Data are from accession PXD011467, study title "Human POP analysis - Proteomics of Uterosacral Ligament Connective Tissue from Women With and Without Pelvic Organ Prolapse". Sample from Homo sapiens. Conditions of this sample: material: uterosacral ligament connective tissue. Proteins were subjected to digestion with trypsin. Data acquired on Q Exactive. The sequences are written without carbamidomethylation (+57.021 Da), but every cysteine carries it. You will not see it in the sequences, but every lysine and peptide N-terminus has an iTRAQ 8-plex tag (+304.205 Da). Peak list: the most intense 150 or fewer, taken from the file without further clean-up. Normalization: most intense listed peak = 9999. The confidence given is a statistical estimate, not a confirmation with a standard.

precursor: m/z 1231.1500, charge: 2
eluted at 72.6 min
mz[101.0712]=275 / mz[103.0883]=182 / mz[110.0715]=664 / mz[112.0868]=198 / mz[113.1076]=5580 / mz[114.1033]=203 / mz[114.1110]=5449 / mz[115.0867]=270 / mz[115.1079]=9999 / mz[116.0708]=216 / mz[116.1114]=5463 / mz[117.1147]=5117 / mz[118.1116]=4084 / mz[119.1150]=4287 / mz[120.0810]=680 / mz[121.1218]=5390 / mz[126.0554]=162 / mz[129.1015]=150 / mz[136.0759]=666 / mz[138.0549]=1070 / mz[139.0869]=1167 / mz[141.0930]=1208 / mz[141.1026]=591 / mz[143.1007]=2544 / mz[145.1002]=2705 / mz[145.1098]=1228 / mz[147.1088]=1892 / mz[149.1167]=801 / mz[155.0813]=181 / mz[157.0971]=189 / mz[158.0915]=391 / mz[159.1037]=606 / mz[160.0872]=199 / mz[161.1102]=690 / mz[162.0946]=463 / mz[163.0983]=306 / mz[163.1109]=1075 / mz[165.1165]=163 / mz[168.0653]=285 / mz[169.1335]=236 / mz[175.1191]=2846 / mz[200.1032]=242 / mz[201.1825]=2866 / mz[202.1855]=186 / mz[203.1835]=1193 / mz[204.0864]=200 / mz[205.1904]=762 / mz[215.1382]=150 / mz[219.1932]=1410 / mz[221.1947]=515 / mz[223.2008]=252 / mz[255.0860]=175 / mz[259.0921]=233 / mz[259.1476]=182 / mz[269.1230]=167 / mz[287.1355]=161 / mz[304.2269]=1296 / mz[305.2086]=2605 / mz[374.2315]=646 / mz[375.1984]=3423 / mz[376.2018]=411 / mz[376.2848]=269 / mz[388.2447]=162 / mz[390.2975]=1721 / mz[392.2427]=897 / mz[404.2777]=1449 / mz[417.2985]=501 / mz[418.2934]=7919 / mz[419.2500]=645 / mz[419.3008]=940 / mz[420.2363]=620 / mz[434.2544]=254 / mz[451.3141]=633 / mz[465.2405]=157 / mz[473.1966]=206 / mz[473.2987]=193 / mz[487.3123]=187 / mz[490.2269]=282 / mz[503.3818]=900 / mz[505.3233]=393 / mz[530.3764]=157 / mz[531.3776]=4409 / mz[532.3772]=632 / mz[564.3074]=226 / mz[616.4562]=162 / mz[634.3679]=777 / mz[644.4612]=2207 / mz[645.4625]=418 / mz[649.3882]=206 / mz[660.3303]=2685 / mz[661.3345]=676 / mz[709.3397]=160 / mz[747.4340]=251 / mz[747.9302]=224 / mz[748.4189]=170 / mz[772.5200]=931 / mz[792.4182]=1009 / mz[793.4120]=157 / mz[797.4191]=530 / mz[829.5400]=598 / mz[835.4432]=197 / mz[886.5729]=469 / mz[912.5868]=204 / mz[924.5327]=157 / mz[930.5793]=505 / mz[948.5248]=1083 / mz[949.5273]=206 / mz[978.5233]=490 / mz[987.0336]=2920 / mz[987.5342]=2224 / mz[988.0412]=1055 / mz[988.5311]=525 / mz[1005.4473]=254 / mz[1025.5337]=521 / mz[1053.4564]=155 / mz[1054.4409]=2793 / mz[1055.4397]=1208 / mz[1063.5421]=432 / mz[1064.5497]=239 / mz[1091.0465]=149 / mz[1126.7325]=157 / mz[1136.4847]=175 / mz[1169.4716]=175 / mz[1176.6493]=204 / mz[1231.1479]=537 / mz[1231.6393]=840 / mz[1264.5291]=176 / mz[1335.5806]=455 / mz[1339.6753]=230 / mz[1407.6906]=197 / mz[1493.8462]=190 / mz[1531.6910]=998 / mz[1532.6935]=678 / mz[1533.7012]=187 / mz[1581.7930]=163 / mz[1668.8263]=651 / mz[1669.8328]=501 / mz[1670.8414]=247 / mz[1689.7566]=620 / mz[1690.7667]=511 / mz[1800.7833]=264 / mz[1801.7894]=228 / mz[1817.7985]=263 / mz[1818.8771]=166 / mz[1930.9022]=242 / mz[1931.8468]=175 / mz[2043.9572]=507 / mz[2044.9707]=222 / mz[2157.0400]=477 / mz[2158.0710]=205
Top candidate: ILLQGTPVAQMTEDAVDAER
Confidence: secure
Modified residues: only the fixed ones
Molecular formula: C98[13C]7H177N28[15N]O36S
Monoisotopic mass: 2460.2837 Da
Error: +0.7 ppm
Matched intensity: 60%
Backbone bonds with an ion: 14 of 19
Source protein: Complement C3 (C3, P01024)
Organism: Homo sapiens
Residues the ladder does not order: P7-V8, T12-D14, A15-V16, A18-E19
Matched peaks: y1 175.1191, y3 375.1984, y4 490.2269, y6 660.3303, y9 1005.4473, y10 1136.4847, y11 1264.5291, y12 1335.5806, y14 1531.6910, y16 1689.7566, y17 1817.7985, y18 1930.9022, y19 2043.9572, b1 418.2934, b2 531.3776, b3 644.4612, b4 772.5200, b5 829.5400, b6 930.5793, y1-17 158.0915, y2-17 287.1355, y4-17 473.1966, y17-17 1800.7833, b6-18 912.5868, a1 390.2975, a2 503.3818, a3 616.4562, p(2+) 1231.1479, immonium Q 101.0712, immonium R-17 112.0868, whole tag 305.2086, reporter 113.1076, reporter 114.1033, reporter 114.1110, reporter 115.1079, reporter 116.1114, reporter 117.1147, reporter 118.1116, reporter 119.1150, reporter 121.1218, y3 isotope 376.2018, b1 isotope 419.3008, b2 isotope 532.3772, b3 isotope 645.4625, y6 isotope 661.3345, p(2+) isotope 1231.6393, y14 isotope 1532.6935, y14 2nd isotope 1533.7012, y16 isotope 1690.7667, y17-17 isotope 1801.7894, y19 isotope 2044.9707